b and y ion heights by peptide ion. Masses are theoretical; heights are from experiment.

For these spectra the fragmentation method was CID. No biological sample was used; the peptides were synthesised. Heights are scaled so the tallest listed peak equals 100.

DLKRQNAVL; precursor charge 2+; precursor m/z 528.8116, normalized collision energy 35
229.118 = 8 b2, 231.170 = 5 y2, 257.161 = 1 b4²⁺, 302.207 = 2 y3, 321.190 = 1 b5²⁺
357.213 = 1 b3, 378.212 = 5 b6²⁺, 413.730 = 18 b7²⁺, 414.756 = 27 y7²⁺, 416.250 = 2 y4
463.264 = 76 b8²⁺, 471.298 = 100 y8²⁺, 513.314 = 7 b4, 544.309 = 1 y5, 641.373 = 5 b5
700.410 = 12 y6, 755.416 = 7 b6, 826.453 = 11 b7, 828.505 = 5 y7, 925.521 = 2 b8
941.589 = 1 y8

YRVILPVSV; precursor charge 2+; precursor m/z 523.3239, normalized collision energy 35
205.118 = 13 y2, 266.666 = 1 b4²⁺, 304.187 = 1 y3, 320.172 = 1 b2, 323.208 = 1 b5²⁺
401.239 = 10 y4, 419.240 = 2 b3, 421.268 = 3 b7²⁺, 464.784 = 65 b8²⁺, 514.324 = 100 y5
532.324 = 3 b4, 627.408 = 1 y6, 645.408 = 12 b5, 726.476 = 2 y7, 742.461 = 1 b6
841.529 = 17 b7, 928.561 = 11 b8

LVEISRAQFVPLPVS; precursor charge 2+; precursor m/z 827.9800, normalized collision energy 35
302.171 = 20 y3, 342.202 = 1 b3, 385.232 = 1 b7²⁺, 415.255 = 1 y4, 449.261 = 1 b8²⁺
455.286 = 1 b4, 512.308 = 50 y5, 522.795 = 1 b9²⁺, 542.318 = 1 b5, 557.324 = 1 y10²⁺
572.330 = 1 b10²⁺, 611.376 = 20 y6, 620.856 = 2 b11²⁺, 657.382 = 1 y12²⁺, 677.398 = 2 b12²⁺
698.420 = 2 b6, 721.904 = 1 y13²⁺, 725.924 = 7 b13²⁺, 758.445 = 4 y7, 769.457 = 3 b7
771.438 = 1 y14²⁺, 775.459 = 15 b14²⁺, 886.503 = 2 y8, 897.515 = 7 b8, 957.540 = 1 y9
1044.584 = 25 b9, 1113.641 = 1 y10, 1143.652 = 100 b10, 1200.674 = 1 y11, 1240.705 = 1 b11
1313.758 = 1 y12, 1353.789 = 25 b12, 1442.800 = 1 y13, 1450.842 = 1 b13

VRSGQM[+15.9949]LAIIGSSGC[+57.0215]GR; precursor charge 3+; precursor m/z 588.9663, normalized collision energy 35
172.108 = 1 b3²⁺, 175.119 = 2 y1, 196.589 = 1 y3²⁺, 225.100 = 1 y4²⁺, 232.140 = 2 y2
256.177 = 1 b2, 312.132 = 1 y6²⁺, 338.166 = 1 b6²⁺, 343.209 = 1 b3, 392.171 = 6 y3
394.708 = 5 b7²⁺, 397.185 = 10 y8²⁺, 400.230 = 1 b4, 430.226 = 18 b8²⁺, 449.193 = 53 y4
453.727 = 7 y9²⁺, 486.768 = 45 b9²⁺, 489.245 = 4 y10²⁺, 536.225 = 19 y5, 543.310 = 100 b10²⁺
545.787 = 8 y11²⁺, 571.821 = 68 b11²⁺, 615.337 = 19 b12²⁺, 619.305 = 2 y12²⁺, 623.257 = 27 y6
658.853 = 62 b13²⁺, 675.324 = 5 b6, 680.278 = 68 y7, 683.334 = 1 y13²⁺, 687.364 = 11 b14²⁺
711.845 = 2 y14²⁺, 755.361 = 2 y15²⁺, 767.379 = 8 b15²⁺, 788.408 = 4 b7, 793.362 = 17 y8
795.890 = 6 b16²⁺, 859.445 = 9 b8, 906.446 = 6 y9, 972.530 = 18 b9, 977.483 = 1 y10
1085.614 = 1 b10, 1090.567 = 1 y11, 1142.635 = 1 b11, 1316.699 = 1 b13, 1365.661 = 1 y13

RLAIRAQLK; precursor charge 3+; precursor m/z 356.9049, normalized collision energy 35
147.113 = 11 y1, 171.118 = 1 b3²⁺, 227.660 = 1 b4²⁺, 230.150 = 1 y4²⁺, 260.197 = 2 y2
270.192 = 1 b2, 305.711 = 7 b5²⁺, 341.230 = 9 b3, 364.742 = 1 y6²⁺, 388.255 = 1 y3
400.261 = 1 y7²⁺, 405.259 = 52 b7²⁺, 454.314 = 4 b4, 456.803 = 4 y8²⁺, 459.293 = 3 y4
461.801 = 100 b8²⁺, 610.415 = 1 b5, 615.394 = 1 y5, 681.452 = 1 b6, 728.478 = 1 y6
799.515 = 1 y7, 809.510 = 1 b7

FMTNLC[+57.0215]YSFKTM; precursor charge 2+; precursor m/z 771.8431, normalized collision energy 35
251.106 = 36 y2, 279.116 = 10 b2, 379.201 = 22 y3, 380.164 = 11 b3, 388.686 = 2 y6²⁺
494.207 = 7 b4, 525.243 = 14 y8²⁺, 526.269 = 28 y4, 582.265 = 4 y9²⁺, 607.291 = 35 b5
613.301 = 63 y5, 632.789 = 38 y10²⁺, 697.318 = 100 b11²⁺, 698.309 = 18 y11²⁺, 776.365 = 2 y6
930.385 = 20 b7, 936.395 = 65 y7, 1017.417 = 12 b8, 1049.479 = 16 y8, 1163.522 = 19 y9
1164.485 = 42 b9, 1264.570 = 55 y10, 1292.580 = 53 b10, 1393.628 = 6 b11, 1395.611 = 2 y11

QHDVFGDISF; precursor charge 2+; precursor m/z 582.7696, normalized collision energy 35
166.086 = 6 y1, 253.118 = 60 y2, 266.125 = 1 b2, 314.148 = 1 b5²⁺, 342.659 = 1 b6²⁺
366.202 = 8 y3, 381.152 = 1 b3, 400.172 = 3 b7²⁺, 456.714 = 23 b8²⁺, 480.220 = 11 b4
481.229 = 4 y4, 500.230 = 97 b9²⁺, 518.740 = 1 y9²⁺, 538.251 = 10 y5, 627.289 = 11 b5
684.310 = 6 b6, 685.319 = 15 y6, 784.388 = 1 y7, 799.337 = 15 b7, 899.415 = 2 y8
912.421 = 100 b8, 999.453 = 25 b9, 1036.473 = 1 y9

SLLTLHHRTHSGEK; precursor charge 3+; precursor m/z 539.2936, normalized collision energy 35
167.092 = 1 y3²⁺, 201.123 = 7 b2, 210.608 = 1 y4²⁺, 276.155 = 1 y2, 279.138 = 1 y5²⁺
314.207 = 1 b3, 329.661 = 1 y6²⁺, 333.177 = 1 y3, 333.203 = 1 b6²⁺, 401.732 = 1 b7²⁺
407.712 = 3 y7²⁺, 415.255 = 1 b4, 420.209 = 1 y4, 476.241 = 8 y8²⁺, 528.339 = 7 b5
530.307 = 8 b9²⁺, 544.771 = 2 y9²⁺, 557.268 = 1 y5, 598.836 = 1 b10²⁺, 601.313 = 12 y10²⁺
651.837 = 26 y11²⁺, 658.315 = 2 y6, 665.398 = 2 b6, 670.863 = 1 b12²⁺, 708.379 = 100 y12²⁺
735.384 = 18 b13²⁺, 764.921 = 1 y13²⁺, 802.457 = 1 b7, 814.417 = 1 y7, 951.476 = 1 y8
958.558 = 1 b8, 1059.606 = 1 b9, 1088.534 = 1 y9

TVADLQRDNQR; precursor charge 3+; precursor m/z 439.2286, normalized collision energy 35
152.092 = 1 y2²⁺, 175.119 = 1 y1, 201.123 = 9 b2, 209.114 = 1 y3²⁺, 272.160 = 1 b3
303.178 = 1 y2, 344.678 = 1 y5²⁺, 387.187 = 1 b4, 392.719 = 1 b7²⁺, 408.707 = 1 y6²⁺
417.220 = 4 y3, 450.233 = 1 b8²⁺, 465.249 = 2 y7²⁺, 507.254 = 1 b9²⁺, 522.763 = 4 y8²⁺
558.281 = 100 y9²⁺, 571.283 = 1 b10²⁺, 607.815 = 1 y10²⁺, 628.330 = 1 b6

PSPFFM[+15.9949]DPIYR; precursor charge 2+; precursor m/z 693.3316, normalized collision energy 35
282.145 = 1 b3, 332.177 = 1 y5²⁺, 338.182 = 1 y2, 429.213 = 1 b4, 451.266 = 1 y3
479.229 = 1 y7²⁺, 548.319 = 20 y4, 552.763 = 1 y8²⁺, 576.282 = 1 b5, 601.289 = 100 y9²⁺
644.805 = 8 y10²⁺, 663.346 = 3 y5, 723.317 = 1 b6, 810.381 = 4 y6, 838.344 = 10 b7
935.397 = 1 b8, 957.450 = 7 y7, 1048.481 = 1 b9, 1104.518 = 2 y8, 1201.571 = 5 y9
1211.544 = 1 b10, 1288.603 = 1 y10

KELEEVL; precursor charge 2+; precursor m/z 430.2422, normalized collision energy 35
132.102 = 16 y1, 231.170 = 8 y2, 258.145 = 1 b2, 315.161 = 1 b5²⁺, 360.213 = 3 y3
364.695 = 17 b6²⁺, 371.229 = 4 b3, 489.255 = 3 y4, 500.271 = 5 b4, 602.340 = 1 y5
629.314 = 18 b5, 728.383 = 100 b6, 731.382 = 1 y6

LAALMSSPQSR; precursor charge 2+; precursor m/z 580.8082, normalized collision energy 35
175.119 = 1 y1, 185.128 = 8 b2, 256.166 = 21 b3, 262.151 = 2 y2, 331.167 = 1 y6²⁺
369.250 = 19 b4, 390.210 = 1 y3, 396.687 = 3 y7²⁺, 453.229 = 3 y8²⁺, 487.262 = 41 y4
488.748 = 17 y9²⁺, 500.290 = 41 b5, 524.266 = 4 y10²⁺, 574.294 = 42 y5, 587.322 = 2 b6
661.326 = 100 y6, 674.354 = 13 b7, 771.407 = 1 b8, 792.367 = 79 y7, 899.466 = 2 b9
905.451 = 15 y8, 976.488 = 12 y9, 986.498 = 2 b10, 1047.525 = 1 y10

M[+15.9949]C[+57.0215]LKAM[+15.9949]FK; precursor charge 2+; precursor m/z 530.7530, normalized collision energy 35
275.130 = 1 b4²⁺, 294.181 = 29 y2, 308.073 = 70 b2, 310.648 = 1 b5²⁺, 377.220 = 9 y6²⁺
384.166 = 3 b6²⁺, 421.157 = 85 b3, 441.217 = 29 y3, 457.235 = 36 y7²⁺, 457.700 = 36 b7²⁺
512.254 = 97 y4, 549.252 = 6 b4, 620.289 = 15 b5, 640.349 = 91 y5, 753.433 = 100 y6
767.325 = 32 b6, 913.463 = 13 y7, 914.393 = 36 b7

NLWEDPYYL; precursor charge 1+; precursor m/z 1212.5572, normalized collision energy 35
414.214 = 3 b3, 458.229 = 1 y3, 543.256 = 1 b4, 555.281 = 28 y4, 658.283 = 10 b5
670.308 = 10 y5, 755.336 = 2 b6, 799.351 = 4 y6, 918.399 = 19 b7, 985.430 = 17 y7
1081.463 = 100 b8, 1098.514 = 3 y8